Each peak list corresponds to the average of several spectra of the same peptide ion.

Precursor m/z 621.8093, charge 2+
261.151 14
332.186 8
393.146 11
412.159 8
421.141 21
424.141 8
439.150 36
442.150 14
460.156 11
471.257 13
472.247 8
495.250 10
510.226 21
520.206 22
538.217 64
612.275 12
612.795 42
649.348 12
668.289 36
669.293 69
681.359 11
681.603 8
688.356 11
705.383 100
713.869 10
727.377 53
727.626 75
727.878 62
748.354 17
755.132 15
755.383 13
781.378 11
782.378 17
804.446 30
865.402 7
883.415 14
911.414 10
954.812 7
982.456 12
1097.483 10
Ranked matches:
- EGDHVPLYANK: 0.99
Calculated mass: 1241.6041 Da
Share of listed intensity explained: 48%
Bond coverage: 6 of 10
Order not fixed by the main ion series: E1-D3, P6-L7, N10-K11
Peak labels: {"y2+": 261.151, "y3+": 332.186, "b4-H2O+": 421.141, "b4+": 439.150, "y8++": 471.257, "y4+": 495.250, "a5+": 510.226, "b5-H2O+": 520.206, "b5+": 538.217, "prec-H2O++": 612.795, "y6-NH3+": 688.356, "y6+": 705.383, "b7+": 748.354, "y7+": 804.446, "a8+": 883.415, "b8+": 911.414, "b9+": 982.456}

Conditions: The sample was taken from Zea mays. The fragments were produced by CID.